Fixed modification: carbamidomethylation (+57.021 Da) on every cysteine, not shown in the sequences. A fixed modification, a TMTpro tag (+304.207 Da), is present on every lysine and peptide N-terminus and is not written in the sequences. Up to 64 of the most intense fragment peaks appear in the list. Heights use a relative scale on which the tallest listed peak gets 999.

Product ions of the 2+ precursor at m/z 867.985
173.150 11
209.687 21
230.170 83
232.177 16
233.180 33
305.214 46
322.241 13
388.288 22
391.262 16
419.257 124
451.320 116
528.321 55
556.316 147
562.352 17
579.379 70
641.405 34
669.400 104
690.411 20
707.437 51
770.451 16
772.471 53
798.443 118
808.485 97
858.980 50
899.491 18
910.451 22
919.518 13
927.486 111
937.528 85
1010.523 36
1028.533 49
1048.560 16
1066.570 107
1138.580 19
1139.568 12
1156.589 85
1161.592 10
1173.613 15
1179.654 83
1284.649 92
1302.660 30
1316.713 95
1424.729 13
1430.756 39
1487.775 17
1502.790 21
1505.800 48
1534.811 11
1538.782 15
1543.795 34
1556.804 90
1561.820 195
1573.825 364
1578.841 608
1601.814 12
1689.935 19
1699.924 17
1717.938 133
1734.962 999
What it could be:
#1 NHLEETQQK: 0.99
Modifications: only the fixed ones
Calculated monoisotopic mass: 1733.9557 Da
Share of listed intensity explained: 60%
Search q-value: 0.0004
Protein match: Laminin subunit alpha-5 (LOC103055002, A0A9F2R8Z5)
Protein's organism: Python bivittatus
Stretches of unproven order: none
Matched peaks: 451.32 is y(1), 579.38 is y(2), 707.44 is y(3), 808.49 is y(4), 937.53 is y(5), 1066.57 is y(6), 1179.65 is y(7), 1316.71 is y(8), 419.26 is b(1), 556.32 is b(2), 669.40 is b(3), 798.44 is b(4), 927.49 is b(5), 1028.53 is b(6), 1156.59 is b(7), 1284.65 is b(8), 562.35 is y(2)-NH3, 690.41 is y(3)-NH3, 919.52 is y(5)-H2O, 1048.56 is y(6)-H2O, 910.45 is b(5)-NH3, 1010.52 is b(6)-H2O, 1138.58 is b(7)-H2O, 1139.57 is b(7)-NH3, 391.26 is a(1), 528.32 is a(2), 641.41 is a(3), 770.45 is a(4), 899.49 is a(5), 858.98 is parent-H2O^2, 1734.96 is parent, 305.21 is cleaved tag

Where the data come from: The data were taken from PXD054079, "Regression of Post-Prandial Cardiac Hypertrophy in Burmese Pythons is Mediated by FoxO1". The sample analysed here came from Python bivittatus. Sample conditions: material: heart ventricle tissue; mixed: pooled feeding timepoints (TMT multiplex). The protein sample was treated with trypsin for digestion. The mass spectrometer was Q Exactive HF-X. Processing: isotope clusters collapsed and converted to charge 1; other peaks left as measured.